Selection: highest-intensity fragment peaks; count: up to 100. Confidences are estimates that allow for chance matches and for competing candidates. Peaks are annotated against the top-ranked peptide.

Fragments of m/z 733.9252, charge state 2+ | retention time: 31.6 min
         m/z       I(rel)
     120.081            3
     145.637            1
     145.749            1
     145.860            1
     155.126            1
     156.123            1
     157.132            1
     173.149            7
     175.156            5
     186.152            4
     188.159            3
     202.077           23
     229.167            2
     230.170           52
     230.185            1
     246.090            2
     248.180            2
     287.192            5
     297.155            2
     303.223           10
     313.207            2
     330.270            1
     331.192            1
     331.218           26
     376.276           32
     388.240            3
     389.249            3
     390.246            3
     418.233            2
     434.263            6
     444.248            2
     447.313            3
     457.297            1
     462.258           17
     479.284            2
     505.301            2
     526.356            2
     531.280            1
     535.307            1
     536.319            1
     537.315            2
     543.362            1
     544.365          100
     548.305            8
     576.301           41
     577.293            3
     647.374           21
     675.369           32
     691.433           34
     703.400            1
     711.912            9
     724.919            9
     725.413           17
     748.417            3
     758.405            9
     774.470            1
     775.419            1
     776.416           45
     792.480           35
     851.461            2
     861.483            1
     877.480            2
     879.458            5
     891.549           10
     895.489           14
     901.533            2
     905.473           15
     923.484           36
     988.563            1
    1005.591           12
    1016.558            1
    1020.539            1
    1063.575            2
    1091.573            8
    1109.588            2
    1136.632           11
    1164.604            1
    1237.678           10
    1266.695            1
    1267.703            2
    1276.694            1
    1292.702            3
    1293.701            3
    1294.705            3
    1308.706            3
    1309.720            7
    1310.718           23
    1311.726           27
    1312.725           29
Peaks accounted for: 376.276 y1; 447.313 y2; 544.365 y3; 691.433 y4; 792.480 y5; 891.549 y6; 1005.591 y7; 1136.632 y8; 331.218 b1; 462.258 b2; 576.301 b3; 675.369 b4; 776.416 b5; 923.484 b6; 1020.539 b7; 1091.573 b8; 526.356 y3-18; 774.470 y5-18; 988.563 y7-17; 444.248 b2-18; 758.405 b5-18; 905.473 b6-18; 303.223 a1; 434.263 a2; 548.305 a3; 647.374 a4; 748.417 a5; 895.489 a6; 1063.575 a8; 724.919 p-18^2+; 725.413 p-17^2+; 246.090 internal MN; 120.081 imm(F); 230.170 intact tag
Hits:
* [+229.1629]-TMNVTFPAK[+229.1629] [99%]
Modified residues: a TMT 6/10/11-plex tag on the N-terminus and a TMT 6/10/11-plex tag on K9
Theoretical neutral mass: 1465.8369 Da
Precursor mass error: -0.7 ppm
Intensity explained: 73%
Cleavages seen: 8 of 8
Order not shown by the fragments: none

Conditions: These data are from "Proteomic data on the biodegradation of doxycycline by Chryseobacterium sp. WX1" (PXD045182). Sample organism: Chryseobacterium sp. P567. The sample: strain: WX1; material: cells; time: 24 h; medium: doxycycline degradation medium. Enzyme used for proteolysis: trypsin. Fragmentation by HCD; spectra measured on Orbitrap Exploris 480.